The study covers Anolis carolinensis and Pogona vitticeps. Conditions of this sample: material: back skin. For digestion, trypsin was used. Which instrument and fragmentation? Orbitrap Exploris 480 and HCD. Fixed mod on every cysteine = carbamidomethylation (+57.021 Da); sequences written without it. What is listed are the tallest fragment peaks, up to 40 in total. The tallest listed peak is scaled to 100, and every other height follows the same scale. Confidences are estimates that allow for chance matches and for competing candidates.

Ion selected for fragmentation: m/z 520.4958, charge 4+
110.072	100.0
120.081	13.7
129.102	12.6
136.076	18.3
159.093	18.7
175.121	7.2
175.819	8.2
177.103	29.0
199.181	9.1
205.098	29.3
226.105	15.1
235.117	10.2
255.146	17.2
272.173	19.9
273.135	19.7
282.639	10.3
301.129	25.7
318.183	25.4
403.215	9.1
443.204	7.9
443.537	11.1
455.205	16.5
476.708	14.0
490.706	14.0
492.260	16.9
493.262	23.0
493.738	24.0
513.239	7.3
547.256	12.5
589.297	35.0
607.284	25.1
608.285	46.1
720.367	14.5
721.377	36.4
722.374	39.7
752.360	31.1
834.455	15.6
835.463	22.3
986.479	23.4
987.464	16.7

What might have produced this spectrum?
HYPGHSDWLPHYWMPR 99%

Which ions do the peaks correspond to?
175.121 [y1], 272.173 [y2], 403.215 [y3], 589.297 [y4], 752.360 [y5], 986.479 [y7], 493.738 [y7++], 301.129 [b2], 455.205 [b4], 490.706 [b8++], 547.256 [b9++], 443.204 [b11+++], 255.146 [y2-NH3], 273.135 [a2], 110.072 [H immonium], 136.076 [Y immonium], 159.093 [W immonium], 443.537 [b11+++ M+1]
Likely co-fragmented peptide: GFLIDGYPR [z=2] - 205.098 [b2], 318.183 [b3], 492.260 [y4], 607.284 [y5], 720.367 [y6]